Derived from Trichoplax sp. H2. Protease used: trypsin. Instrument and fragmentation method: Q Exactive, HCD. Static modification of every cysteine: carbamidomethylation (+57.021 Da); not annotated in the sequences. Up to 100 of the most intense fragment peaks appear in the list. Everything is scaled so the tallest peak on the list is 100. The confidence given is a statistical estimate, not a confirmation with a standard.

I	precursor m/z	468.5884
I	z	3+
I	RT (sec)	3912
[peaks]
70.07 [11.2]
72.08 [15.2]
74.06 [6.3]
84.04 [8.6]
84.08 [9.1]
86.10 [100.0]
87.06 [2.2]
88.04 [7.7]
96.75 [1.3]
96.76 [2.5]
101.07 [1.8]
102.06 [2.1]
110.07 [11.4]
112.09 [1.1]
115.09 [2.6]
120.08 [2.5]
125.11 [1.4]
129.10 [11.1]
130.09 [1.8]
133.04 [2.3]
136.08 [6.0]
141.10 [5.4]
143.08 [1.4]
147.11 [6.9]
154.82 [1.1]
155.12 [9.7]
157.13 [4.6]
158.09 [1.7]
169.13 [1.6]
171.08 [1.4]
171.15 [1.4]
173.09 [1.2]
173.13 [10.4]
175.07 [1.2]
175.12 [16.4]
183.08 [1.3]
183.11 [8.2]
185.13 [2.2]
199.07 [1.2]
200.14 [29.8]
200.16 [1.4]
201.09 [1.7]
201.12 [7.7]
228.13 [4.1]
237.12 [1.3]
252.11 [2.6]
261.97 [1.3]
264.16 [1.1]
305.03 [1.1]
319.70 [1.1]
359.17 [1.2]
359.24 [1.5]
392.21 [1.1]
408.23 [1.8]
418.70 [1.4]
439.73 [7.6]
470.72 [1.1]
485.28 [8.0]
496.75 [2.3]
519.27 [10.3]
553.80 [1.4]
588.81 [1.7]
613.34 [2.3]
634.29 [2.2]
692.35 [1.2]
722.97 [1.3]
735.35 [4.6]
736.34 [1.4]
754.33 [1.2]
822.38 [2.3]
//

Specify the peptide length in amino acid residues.
Length: 12 residues.

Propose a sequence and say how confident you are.
NIALNHQQPNVR
Probability: 0.98
Alternative assignments: none found

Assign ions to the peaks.
175.12 y1, 485.28 y4, 613.34 y5, 439.73 y7(2+), 496.75 y8(2+), 588.81 y10(2+), 228.13 b2, 158.09 y1-17, 87.06 a1, 200.14 a2, 157.13 int IA-28, 185.13 int IA, 252.11 int NH, 70.07 Imm-P, 72.08 Imm-V, 84.04 Imm-Q-17, 86.10 Imm-L/I, 101.07 Imm-Q, 110.07 Imm-H, 112.09 Imm-R-17